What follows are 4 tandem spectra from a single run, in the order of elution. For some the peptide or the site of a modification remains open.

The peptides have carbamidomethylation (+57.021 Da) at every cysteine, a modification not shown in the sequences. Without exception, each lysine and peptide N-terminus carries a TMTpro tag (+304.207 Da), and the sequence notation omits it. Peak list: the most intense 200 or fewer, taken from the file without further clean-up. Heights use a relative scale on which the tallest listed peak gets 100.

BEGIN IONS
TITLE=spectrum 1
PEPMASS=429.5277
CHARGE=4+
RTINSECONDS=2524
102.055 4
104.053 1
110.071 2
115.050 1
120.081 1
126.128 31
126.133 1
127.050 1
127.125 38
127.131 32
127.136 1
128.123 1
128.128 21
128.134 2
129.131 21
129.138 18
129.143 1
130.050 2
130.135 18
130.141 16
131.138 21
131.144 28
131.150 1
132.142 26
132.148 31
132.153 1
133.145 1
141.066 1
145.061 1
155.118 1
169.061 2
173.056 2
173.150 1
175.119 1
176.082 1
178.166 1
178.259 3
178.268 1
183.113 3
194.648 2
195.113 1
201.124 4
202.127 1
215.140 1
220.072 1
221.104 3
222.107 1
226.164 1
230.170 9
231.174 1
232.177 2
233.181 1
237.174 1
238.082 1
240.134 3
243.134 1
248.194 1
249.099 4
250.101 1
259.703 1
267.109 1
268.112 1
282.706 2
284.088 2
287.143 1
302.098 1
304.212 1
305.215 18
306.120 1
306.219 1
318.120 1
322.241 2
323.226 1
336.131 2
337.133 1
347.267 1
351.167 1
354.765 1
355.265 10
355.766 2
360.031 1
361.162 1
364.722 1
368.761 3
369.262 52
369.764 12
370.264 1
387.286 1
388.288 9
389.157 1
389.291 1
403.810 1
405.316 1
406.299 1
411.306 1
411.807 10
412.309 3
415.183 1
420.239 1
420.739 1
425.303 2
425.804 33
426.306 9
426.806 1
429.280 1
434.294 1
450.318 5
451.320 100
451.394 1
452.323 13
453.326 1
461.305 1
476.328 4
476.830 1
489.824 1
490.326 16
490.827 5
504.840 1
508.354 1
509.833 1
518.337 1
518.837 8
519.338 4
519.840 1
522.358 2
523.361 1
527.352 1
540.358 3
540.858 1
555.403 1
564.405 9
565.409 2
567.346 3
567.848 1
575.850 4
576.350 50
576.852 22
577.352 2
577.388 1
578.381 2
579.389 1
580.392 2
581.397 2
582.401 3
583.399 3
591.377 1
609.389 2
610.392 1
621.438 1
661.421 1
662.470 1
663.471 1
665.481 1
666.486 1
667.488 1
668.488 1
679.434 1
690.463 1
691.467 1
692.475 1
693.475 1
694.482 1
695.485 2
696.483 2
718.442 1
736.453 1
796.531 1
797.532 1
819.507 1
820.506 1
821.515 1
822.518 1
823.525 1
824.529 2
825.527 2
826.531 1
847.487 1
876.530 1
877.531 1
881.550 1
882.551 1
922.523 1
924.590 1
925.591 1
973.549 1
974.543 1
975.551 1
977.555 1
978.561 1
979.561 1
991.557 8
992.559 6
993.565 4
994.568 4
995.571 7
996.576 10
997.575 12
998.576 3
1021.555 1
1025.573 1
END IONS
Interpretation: KLEGDLK
Confidence: tentative, 50%
Other contenders: KLEGDIK (tentative, 50%)
Peaks accounted for under the best match: y1 451.32; b1++ 369.26; b5++ 576.35; reporter 127.13; b2++ 425.80; reporter 127.13; reporter 132.15; reporter 126.13; reporter 131.14; reporter 132.14; b5++ isotope 576.85; reporter 131.14; reporter 128.13; reporter 129.13; reporter 130.14; intact tag 305.22; reporter 129.14; b3++ 490.33; reporter 130.14; y1 isotope 452.32; b1++ isotope 369.76; b2++ isotope 426.31; y2 564.41; b4++ 518.84; b3++ isotope 490.83; Imm-E 102.06; b4++ isotope 519.34; b5-H2O++ 567.35; reporter 128.13; int(GD) 173.06; y2++ 282.71; int(EGD-H2O) 284.09; b5++ 2nd isotope 577.35; y2 isotope 565.41; b5-H2O++ isotope 567.85; y1++ 226.16; intact tag isotope 306.22; y4-H2O 718.44; y1-NH3 434.29; int(LE) 243.13; y4 736.45; y5-H2O 847.49; int(LE-CO) 215.14; b4-H2O++ 509.83; int(EGD) 302.10; reporter 127.14; y1 2nd isotope 453.33; y3 679.43; b2++ 2nd isotope 426.81; reporter 132.15; reporter 133.15; int(GD-CO) 145.06; y3-H2O 661.42; reporter 131.15; reporter 126.13; b1++ 2nd isotope 370.26; b4++ 2nd isotope 519.84; reporter 129.14; int(LEGD) 415.18; reporter 128.12

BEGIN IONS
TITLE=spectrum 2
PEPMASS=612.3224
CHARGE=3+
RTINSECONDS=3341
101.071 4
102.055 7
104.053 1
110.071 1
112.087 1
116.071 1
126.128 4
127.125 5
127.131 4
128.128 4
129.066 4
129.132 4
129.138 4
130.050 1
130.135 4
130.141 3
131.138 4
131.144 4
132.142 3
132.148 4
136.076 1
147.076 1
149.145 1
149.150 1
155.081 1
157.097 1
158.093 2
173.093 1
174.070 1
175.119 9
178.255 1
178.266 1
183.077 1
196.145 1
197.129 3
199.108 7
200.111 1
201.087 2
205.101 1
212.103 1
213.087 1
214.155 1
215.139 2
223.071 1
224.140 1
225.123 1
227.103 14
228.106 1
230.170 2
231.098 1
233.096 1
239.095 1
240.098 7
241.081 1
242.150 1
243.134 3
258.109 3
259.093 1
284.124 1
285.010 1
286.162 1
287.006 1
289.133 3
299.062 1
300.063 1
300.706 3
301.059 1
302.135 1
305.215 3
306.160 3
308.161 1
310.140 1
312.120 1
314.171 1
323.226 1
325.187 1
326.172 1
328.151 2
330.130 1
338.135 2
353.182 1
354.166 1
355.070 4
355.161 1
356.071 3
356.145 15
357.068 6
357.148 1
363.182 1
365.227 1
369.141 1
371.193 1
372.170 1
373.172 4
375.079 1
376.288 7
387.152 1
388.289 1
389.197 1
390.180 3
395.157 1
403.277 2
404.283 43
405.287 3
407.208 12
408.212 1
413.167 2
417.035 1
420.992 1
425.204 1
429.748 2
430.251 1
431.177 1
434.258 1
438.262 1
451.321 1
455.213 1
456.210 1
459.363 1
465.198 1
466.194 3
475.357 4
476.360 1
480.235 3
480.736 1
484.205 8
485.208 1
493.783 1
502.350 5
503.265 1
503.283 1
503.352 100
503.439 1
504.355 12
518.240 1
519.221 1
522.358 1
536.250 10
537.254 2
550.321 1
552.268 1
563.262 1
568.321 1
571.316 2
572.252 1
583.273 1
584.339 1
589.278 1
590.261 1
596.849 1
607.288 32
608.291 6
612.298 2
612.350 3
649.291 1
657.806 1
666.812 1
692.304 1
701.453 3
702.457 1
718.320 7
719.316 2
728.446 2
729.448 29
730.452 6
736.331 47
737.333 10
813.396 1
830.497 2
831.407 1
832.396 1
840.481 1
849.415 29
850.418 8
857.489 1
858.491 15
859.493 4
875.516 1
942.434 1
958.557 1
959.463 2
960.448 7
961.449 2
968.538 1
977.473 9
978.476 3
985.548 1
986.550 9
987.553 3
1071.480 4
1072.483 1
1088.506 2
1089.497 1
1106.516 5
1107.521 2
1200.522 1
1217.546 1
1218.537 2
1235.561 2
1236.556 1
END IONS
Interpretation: VVPEEQLEAETMR
Confidence: firm, 99%
Peaks accounted for: b2 503.35; y6 736.33; b1 404.28; y5 607.29; y7 849.42; b4 729.45; b5 858.49; int(PEE) 356.15; int(PE) 227.10; b2 isotope 504.36; y3 407.21; y4 536.25; y6 isotope 737.33; y1 175.12; b6 986.55; y8 977.47; int(PEEQ) 484.21; y7 isotope 850.42; int(EQ-H2O) 240.10; y6-H2O 718.32; int(PE-CO) 199.11; y8-NH3 960.45; a1 376.29; Imm-E 102.06; b4 isotope 730.45; y5 isotope 608.29; reporter 127.13; y9 1106.52; Imm-Q 101.07; reporter 126.13; a2 475.36; reporter 128.13; reporter 130.14; reporter 129.13; reporter 131.14; reporter 127.13; reporter 129.14; reporter 131.14; reporter 132.15; b5 isotope 859.49; y2 306.16; a4 701.45; reporter 132.14; intact tag 305.22; b1 isotope 405.29; int(EQ) 258.11; reporter 130.14; y2-NH3 289.13; int(LE) 243.13; y8-H2O++ 480.24; y8 isotope 978.48; int(VP) 197.13; y3-NH3 390.18; b6 isotope 987.55; y8-H2O 959.46; int(LE-CO) 215.14; y9 isotope 1107.52; y8-NH3 isotope 961.45; int(EA) 201.09; y9-H2O 1088.51; a5 830.50; y1-NH3 158.09; int(PEE-H2O) 338.14; y10 1235.56; y4 isotope 537.25; y10-NH3 1218.54; int(EE) 259.09; y3 isotope 408.21; int(PEE) isotope 357.15; y4-H2O 518.24; int(PEEQ) isotope 485.21; int(TM-CO) 205.10; int(AET) 302.14; int(EQL-H2O) 353.18; int(TM) 233.10; int(QL-CO) 214.16; b6-H2O 968.54; int(EEQ-H2O) 369.14; int(ET-H2O) 213.09; y5-H2O 589.28; int(LE-H2O) 225.12; int(VPE-H2O) 308.16; int(EE-H2O) 241.08; int(EA-H2O) 183.08; y5-NH3 590.26; int(EQL) 371.19; y10-H2O 1217.55; int(VPE) 326.17; a6 958.56; y4-NH3 519.22; b5-H2O 840.48; int(AET-H2O) 284.12; y7-H2O 831.41; y8-H2O++ isotope 480.74; int(EAE) 330.13; int(LEA) 314.17; int(PE) isotope 228.11; int(VPEE) 455.21; int(QL) 242.15; int(EAE-H2O) 312.12; y11++ 666.81; int(EAET) 431.18; y3-H2O 389.20; y10 isotope 1236.56; int(EA-CO) 173.09; Imm-M 104.05; y11-H2O++ 657.81; int(ET) 231.10; a4 isotope 702.46; int(PE-CO) isotope 200.11; a2 isotope 476.36; Imm-R-NH3 112.09; int(EEQ) 387.15

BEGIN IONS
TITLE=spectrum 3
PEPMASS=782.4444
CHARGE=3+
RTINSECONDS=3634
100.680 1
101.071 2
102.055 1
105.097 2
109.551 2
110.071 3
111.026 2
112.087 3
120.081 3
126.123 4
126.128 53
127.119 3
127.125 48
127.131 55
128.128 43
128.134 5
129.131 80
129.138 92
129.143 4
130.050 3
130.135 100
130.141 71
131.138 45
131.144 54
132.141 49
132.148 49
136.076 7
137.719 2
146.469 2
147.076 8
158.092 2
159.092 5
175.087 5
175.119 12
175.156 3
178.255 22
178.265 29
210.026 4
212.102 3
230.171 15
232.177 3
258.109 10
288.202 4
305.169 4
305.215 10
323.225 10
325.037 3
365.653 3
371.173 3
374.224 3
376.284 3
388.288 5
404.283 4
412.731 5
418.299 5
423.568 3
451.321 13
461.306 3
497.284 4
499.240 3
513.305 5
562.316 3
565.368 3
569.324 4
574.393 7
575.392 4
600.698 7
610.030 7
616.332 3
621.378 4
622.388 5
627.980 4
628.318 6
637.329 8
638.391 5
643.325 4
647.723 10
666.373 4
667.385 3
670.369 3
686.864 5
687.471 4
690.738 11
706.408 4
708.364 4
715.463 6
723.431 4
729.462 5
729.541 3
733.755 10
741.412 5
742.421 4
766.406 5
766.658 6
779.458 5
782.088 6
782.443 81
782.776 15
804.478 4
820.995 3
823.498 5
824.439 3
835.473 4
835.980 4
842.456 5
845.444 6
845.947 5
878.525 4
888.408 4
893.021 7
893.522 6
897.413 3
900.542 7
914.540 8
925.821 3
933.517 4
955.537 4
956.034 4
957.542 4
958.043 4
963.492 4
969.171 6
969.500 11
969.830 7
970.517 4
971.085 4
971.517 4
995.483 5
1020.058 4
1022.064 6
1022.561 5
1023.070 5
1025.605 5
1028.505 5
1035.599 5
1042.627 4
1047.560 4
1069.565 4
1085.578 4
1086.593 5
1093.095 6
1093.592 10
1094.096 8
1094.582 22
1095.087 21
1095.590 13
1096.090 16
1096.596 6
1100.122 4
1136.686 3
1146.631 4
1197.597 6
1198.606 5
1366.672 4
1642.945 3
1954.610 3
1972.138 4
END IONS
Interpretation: LRPPGAEKPSWLEEQ
Confidence: good, 90%
Peaks accounted for: reporter 130.14; reporter 129.14; p+++ 782.44; reporter 129.13; reporter 130.14; reporter 127.13; reporter 131.14; reporter 126.13; reporter 132.14; reporter 132.15; reporter 127.13; reporter 131.14; reporter 128.13; p+++ isotope 782.78; intact tag 305.22; y2-H2O 258.11; y1 147.08; b11++ 914.54; b2 574.39; b8++ 729.46; reporter 128.13; b13++ 1035.60; b1 418.30; b7++ 513.31; b7 1025.61; Imm-W 159.09; y7 888.41; b12++ 971.09; reporter 126.12; b2 isotope 575.39; reporter 129.14; b14++ 1100.12; reporter 127.12; Imm-R-NH3 112.09; Imm-Q 101.07; Imm-E 102.06

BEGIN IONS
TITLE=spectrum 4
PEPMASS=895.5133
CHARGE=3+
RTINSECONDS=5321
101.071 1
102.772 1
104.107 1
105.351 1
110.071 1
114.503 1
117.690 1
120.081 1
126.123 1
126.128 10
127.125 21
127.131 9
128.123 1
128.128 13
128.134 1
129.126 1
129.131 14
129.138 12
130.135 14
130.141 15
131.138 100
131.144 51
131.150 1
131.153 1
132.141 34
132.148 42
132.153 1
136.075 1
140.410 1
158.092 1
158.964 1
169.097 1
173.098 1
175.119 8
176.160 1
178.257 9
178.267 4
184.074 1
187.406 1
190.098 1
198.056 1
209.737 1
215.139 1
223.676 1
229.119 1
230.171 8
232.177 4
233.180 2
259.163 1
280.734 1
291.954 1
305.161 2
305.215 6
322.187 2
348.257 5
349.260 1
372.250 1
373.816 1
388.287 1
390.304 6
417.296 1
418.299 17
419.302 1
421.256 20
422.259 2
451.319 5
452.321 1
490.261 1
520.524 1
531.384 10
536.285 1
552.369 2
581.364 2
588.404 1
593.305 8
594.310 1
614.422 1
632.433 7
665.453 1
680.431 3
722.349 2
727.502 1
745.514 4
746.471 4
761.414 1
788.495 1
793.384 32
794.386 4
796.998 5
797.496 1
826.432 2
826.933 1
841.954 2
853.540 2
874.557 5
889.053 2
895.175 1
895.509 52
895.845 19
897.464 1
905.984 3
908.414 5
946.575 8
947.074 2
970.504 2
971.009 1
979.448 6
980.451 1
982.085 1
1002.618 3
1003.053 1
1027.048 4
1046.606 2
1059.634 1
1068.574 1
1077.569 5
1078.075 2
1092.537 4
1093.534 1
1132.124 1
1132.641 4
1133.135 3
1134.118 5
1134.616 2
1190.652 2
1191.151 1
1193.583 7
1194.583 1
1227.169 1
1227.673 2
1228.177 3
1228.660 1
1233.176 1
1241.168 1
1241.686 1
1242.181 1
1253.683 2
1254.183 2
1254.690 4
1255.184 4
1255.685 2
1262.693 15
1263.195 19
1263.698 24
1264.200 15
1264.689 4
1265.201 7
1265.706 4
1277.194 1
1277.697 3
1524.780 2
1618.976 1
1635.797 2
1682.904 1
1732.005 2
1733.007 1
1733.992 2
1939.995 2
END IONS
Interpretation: LITLEQGKTLADAEGDVFR
Confidence: firm, 99%
Peaks accounted for: reporter 131.14; p+++ 895.51; reporter 131.14; reporter 132.15; reporter 132.14; y7 793.38; reporter 127.13; y3 421.26; p+++ isotope 895.85; b1 418.30; reporter 130.14; reporter 129.13; reporter 130.14; reporter 128.13; reporter 129.14; reporter 126.13; b2 531.38; reporter 127.13; y1 175.12; y5 593.31; b12++ 946.58; y11 1193.58; b3 632.43; a1 390.30; intact tag 305.22; y9 979.45; y18++ 1134.12; b9++ 797.00; b5 874.56; y8 908.41; y17++ 1077.57; y7 isotope 794.39; y10 1092.54; b16++ 1132.64; b4 745.51; b8++ 746.47; y16++ 1027.05; y14++ 905.98; b6 1002.62; b16++ isotope 1133.14; b11++ 889.05; y2-NH3 305.16; y2 322.19; y15++ 970.50; y13++ 841.95; b10++ 853.54; y6 722.35; y3 isotope 422.26; b12++ isotope 947.07; y17++ isotope 1078.08; y18++ isotope 1134.62; b14++ 1046.61; y15 1940.00; reporter 131.15; b9++ isotope 797.50; y10 isotope 1093.53; y9 isotope 980.45; y17-H2O++ 1068.57; b7 1059.63; b13++ 982.09; y15++ isotope 971.01; b1 isotope 419.30; Imm-F 120.08; y1-NH3 158.09; b9-NH3++ 788.50; y11 isotope 1194.58; reporter 128.12; b4-H2O 727.50; reporter 129.13; y13 1682.90; y5 isotope 594.31; y4 536.29; b3-H2O 614.42; y14-NH3++ 897.46; reporter 126.12; reporter 128.13; int(IT) 215.14; reporter 132.15; Imm-Q 101.07

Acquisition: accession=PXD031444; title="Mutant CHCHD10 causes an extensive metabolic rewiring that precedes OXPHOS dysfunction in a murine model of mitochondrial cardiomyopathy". The sample was obtained from Mus musculus. Sample conditions: material: heart. Peptides were produced with trypsin as the protease. Acquired on Orbitrap Fusion Lumos with HCD.